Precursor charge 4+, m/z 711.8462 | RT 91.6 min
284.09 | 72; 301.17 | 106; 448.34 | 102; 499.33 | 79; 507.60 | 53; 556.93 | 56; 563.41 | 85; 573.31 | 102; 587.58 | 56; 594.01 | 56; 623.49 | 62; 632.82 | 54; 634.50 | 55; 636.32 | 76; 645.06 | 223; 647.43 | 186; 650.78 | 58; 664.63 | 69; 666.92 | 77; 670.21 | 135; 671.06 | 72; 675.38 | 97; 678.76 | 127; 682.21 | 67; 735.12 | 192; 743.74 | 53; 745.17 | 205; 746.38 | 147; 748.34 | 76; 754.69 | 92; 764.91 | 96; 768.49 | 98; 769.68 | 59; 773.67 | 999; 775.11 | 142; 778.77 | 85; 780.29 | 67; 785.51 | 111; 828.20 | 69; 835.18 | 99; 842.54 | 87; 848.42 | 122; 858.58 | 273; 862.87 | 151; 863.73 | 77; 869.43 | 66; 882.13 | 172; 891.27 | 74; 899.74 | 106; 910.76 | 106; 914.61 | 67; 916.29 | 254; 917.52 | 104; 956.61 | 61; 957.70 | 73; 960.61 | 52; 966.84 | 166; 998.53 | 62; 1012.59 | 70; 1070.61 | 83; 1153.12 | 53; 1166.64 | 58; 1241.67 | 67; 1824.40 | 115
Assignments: y14^2+ at 773.67, y16^2+ at 858.58, y17^2+ at 916.29, y11^2+ or y18^3+ at 645.06, y13^2+ at 745.17, y18^2+ at 966.84, b12^2+ at 678.76, b6 at 785.51, b2 at 301.17, b4 at 573.31, b6-NH3 at 768.49, b14^2+ at 778.77, y10^2+ at 563.41, y4-H2O at 499.33, y18-H2O^2+ at 957.70, b2-NH3 at 284.09, y9 at 1012.59, b6-NH3 isotope at 769.68, b10^2+ at 594.01, b17^2+ at 960.61
Top candidate: NWR[+0.9840]DPDQTDGLGLSYLSSHIANVER
Confidence: low
Also possible: N[+0.9840]WRDPDQTDGLGLSYLSSHIANVER, very low
The site of the modification is ambiguous.
Protein: Gelsolin (GSN, P06396)

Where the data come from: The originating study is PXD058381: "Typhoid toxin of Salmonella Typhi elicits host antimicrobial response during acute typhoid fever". The sample was obtained from Homo sapiens. The sample was digested using trypsin. Measured on LTQ Orbitrap Elite (CID). Fragment tolerance: 0.5 m/z.